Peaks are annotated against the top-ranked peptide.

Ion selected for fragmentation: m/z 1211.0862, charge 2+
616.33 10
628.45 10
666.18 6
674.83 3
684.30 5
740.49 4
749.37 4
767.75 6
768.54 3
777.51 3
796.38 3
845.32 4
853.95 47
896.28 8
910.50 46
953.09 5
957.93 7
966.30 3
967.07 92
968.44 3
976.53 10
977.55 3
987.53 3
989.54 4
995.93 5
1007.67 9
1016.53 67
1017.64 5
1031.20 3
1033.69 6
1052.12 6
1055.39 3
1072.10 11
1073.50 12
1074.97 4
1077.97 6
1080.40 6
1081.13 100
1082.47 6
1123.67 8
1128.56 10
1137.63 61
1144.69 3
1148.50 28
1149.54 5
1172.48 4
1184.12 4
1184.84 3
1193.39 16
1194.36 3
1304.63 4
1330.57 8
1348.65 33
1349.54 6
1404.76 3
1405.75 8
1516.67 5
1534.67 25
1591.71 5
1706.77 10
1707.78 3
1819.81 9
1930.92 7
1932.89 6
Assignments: 1016.53 (y9); 1073.50 (y10); 1930.92 (y18); 628.45 (b3); 777.51 (b4); 976.53 (b6); 1148.50 (b8); 1348.65 (b10); 1405.75 (b11); 1534.67 (b12); 1591.71 (b13); 1706.77 (b14); 853.95 (b14^2+); 1819.81 (b15); 910.50 (b15^2+); 1932.89 (b16); 967.07 (b16^2+); 1081.13 (b18^2+); 1137.63 (b19^2+); 1330.57 (b10-H2O); 1007.67 (b17-H2O^2+); 1072.10 (b18-H2O^2+); 1128.56 (b19-H2O^2+); 749.37 (a4); 977.55 (b6 M+1); 1017.64 (y9 M+1); 1149.54 (b8 M+1); 1349.54 (b10 M+1); 1707.78 (b14 M+1)
What it could be:
1. [TMTpro]-SVHC[Methylthio]QAGDTVGEGDLLVELE | high, 99%
PTMs: a TMTpro tag on the N-terminus and methylthio (MMTS) blocking on C4
Elemental formula: C95[13C]7H166N24[15N]2O37S2
Explained intensity: 78%
Backbone bonds with an ion: 14 of 19
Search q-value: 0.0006
Protein: Propionyl-CoA carboxylase alpha chain, mitochondrial (PCCA, P05165)
Protein positions: 709-728
Precursor neutral mass: 2420.158 Da
Residues whose order the peaks leave open: S1-V2, Q5-A6, G7-D8, T9-V10, V17-E18

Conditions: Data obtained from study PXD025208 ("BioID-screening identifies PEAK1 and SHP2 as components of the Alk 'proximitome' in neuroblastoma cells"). The biological source of the sample is Homo sapiens. The sample: strain: neuroblastoma cell line expressing inducible ALK-BirA*; material: cells; extract: streptavidin pull-down of biotinylated proteins. Enzyme: trypsin. Instrument = Orbitrap Fusion Lumos; fragmentation = CID. MS2 resolution: low (0.5 m/z tolerance).